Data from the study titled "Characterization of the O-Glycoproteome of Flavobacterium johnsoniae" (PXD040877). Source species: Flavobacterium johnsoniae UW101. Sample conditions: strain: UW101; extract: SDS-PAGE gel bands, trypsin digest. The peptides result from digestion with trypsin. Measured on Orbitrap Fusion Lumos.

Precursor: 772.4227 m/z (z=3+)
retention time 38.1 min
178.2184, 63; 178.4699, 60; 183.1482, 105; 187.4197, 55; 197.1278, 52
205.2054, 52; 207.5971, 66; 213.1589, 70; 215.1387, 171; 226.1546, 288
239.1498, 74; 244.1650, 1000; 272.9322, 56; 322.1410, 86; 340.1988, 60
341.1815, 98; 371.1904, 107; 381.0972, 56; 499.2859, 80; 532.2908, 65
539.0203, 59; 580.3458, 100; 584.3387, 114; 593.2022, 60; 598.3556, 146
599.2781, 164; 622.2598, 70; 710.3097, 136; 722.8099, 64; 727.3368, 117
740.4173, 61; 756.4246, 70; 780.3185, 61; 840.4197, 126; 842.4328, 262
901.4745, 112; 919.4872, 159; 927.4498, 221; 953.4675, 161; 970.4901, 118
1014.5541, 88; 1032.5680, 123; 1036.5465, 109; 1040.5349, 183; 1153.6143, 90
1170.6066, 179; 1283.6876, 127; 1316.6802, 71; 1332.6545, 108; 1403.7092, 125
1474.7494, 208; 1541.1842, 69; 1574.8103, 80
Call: EIQKVASYILSLQGSNPKDPK
Reliability: confident, 99%
Modifications: none
Chemical formula: C103H171N27O33
Matched intensity: 57%
Organism: Flavobacterium johnsoniae
Fragment ions:
244.1650: y2 +PK
584.3387: y5 +PKD
842.4328: y8 +GSN
970.4901: y9 +Q
1170.6066: y11 +SL
1283.6876: y12 +L
371.1904: b3 +EIQ
499.2859: b4 +K
598.3556: b5 +V
756.4246: b7 +AS
919.4872: b8 +Y
1032.5680: b9 +I
1036.5465: b19(2+)
226.1546: y2-H2O
341.1815: y3-H2O
953.4675: y9-NH3
580.3458: b5-H2O
901.4745: b8-H2O
1014.5541: b9-H2O
215.1387: a2
322.1410: int(ASY)
340.1988: int(NPK)